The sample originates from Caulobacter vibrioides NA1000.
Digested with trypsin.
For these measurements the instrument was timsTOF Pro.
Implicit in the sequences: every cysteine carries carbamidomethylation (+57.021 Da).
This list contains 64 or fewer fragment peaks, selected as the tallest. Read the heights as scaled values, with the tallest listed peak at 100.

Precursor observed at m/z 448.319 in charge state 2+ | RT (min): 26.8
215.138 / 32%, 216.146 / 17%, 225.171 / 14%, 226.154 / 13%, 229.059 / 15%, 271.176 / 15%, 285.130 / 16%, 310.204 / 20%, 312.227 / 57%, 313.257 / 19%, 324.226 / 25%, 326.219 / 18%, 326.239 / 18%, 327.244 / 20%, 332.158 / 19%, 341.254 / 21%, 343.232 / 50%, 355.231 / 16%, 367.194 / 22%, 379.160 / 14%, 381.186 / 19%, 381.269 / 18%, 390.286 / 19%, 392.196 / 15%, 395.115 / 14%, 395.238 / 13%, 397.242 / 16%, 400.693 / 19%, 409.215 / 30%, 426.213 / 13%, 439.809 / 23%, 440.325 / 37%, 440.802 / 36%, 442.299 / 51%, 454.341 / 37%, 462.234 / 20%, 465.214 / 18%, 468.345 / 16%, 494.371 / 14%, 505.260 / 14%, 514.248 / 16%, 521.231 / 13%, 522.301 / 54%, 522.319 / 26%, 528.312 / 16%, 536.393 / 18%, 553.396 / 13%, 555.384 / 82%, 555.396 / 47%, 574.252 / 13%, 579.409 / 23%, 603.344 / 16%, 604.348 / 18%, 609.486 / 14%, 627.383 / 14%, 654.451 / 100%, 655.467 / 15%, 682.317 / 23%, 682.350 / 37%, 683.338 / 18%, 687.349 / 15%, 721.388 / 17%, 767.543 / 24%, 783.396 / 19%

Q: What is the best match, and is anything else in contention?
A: KIVLVKPV - 99%

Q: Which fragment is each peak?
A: 215.138: y2+ | 312.227: internal VLV | 313.257: a3+ | 324.226: b3-NH3+ | 341.254: b3+ | 343.232: y3+ | 381.269: b7-NH3++ | 439.809: precursor-NH3++ | 442.299: y4+ | 454.341: b4+ | 555.384: y5+ | 654.451: y6+ | 767.543: y7+